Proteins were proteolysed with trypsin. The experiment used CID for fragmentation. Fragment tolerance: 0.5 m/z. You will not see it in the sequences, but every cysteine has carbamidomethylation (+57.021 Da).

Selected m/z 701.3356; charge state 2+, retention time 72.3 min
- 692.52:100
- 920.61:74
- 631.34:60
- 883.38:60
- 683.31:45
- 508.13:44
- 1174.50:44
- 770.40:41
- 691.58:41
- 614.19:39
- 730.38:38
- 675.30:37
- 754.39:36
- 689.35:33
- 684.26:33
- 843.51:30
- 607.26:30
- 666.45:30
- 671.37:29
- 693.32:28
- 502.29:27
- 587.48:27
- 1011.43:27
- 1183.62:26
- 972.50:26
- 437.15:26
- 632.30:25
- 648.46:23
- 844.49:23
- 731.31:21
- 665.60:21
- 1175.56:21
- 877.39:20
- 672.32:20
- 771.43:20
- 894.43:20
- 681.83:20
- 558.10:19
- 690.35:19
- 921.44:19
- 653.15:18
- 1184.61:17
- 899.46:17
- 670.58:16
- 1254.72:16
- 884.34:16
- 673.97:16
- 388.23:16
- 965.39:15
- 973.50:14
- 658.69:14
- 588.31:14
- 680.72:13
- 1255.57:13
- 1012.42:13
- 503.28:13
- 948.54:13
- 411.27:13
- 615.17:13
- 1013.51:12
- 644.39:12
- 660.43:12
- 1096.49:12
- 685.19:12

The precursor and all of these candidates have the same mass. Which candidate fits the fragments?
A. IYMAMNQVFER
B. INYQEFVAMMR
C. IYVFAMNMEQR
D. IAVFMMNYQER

INYQEFVAMMR, choice B. Matched b and y ions: 1 for A, 13 for B, 1 for C and 2 for D.

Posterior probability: 0.99
Ions assigned: y3 = 437.15; b4-NH3 = 502.29; y4 = 508.13; y5 = 607.26; prec-H2O++ = 692.52; y6 = 754.39; b7-NH3 = 877.39; y7 = 883.38; y7 iso1 = 884.34; b7 = 894.43; b8 = 965.39; y8 = 1011.43; y8 iso1 = 1012.42; b9 = 1096.49; y9 = 1174.50; y9 iso1 = 1175.56